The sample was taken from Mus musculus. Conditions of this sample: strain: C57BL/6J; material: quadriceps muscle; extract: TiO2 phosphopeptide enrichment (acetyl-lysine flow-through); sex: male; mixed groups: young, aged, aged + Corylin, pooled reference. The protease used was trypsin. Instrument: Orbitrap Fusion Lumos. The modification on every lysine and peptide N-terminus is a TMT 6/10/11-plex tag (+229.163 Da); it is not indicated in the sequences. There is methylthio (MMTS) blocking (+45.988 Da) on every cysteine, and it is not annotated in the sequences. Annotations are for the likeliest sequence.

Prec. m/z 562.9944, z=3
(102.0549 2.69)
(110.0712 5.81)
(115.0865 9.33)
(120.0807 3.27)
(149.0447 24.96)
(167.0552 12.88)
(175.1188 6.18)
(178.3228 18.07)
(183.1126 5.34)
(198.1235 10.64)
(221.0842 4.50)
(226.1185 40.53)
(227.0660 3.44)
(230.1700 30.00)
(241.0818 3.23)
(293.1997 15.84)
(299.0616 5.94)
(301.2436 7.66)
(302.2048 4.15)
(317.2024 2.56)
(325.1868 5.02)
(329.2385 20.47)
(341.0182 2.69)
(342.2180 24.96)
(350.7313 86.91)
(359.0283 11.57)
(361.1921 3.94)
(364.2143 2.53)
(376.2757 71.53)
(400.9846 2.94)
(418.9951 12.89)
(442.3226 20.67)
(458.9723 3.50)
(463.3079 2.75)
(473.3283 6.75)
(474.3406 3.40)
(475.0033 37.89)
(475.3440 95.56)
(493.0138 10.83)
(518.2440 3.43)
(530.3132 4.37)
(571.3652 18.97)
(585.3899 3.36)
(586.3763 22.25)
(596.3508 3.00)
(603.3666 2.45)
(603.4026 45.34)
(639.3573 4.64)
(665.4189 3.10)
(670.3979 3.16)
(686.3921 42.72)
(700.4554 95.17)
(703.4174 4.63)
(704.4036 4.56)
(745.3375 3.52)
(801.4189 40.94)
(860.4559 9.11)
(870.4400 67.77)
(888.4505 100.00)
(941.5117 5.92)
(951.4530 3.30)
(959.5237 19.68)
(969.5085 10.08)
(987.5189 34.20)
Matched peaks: 376.2757 y1 +K, 475.3440 y2 +V, 603.4026 y3 +Q, 302.2048 y3^2, 700.4554 y4 +P, 350.7313 y4^2, 329.2385 b1 +V, 442.3226 b2 +L, 571.3652 b3 +E, 686.3921 b4 +D, 801.4189 b5 +N[Deamidated], 888.4505 b6 +S, 987.5189 b7 +V, 585.3899 y3-H2O, 586.3763 y3-NH3, 342.2180 y4-NH3^2, 870.4400 b6-H2O, 969.5085 b7-H2O, 301.2436 a1, 860.4559 a6, 959.5237 a7, 198.1235 PQ-CO internal, 226.1185 PQ internal, 325.1868 VPQ internal, 102.0549 imm. E, 230.1700 cleaved tag
Putative peptide: VLEDN[Deamidated]SVPQVK, probability 99%
Modifications: deamidation on N5; Molecular formula: C69[13C]8H129N15[15N]2O24; Theoretical neutral mass: 1685.9605 Da; Intensity explained: 78%; Bond coverage: 10 of 10; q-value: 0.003; Species: Mus musculus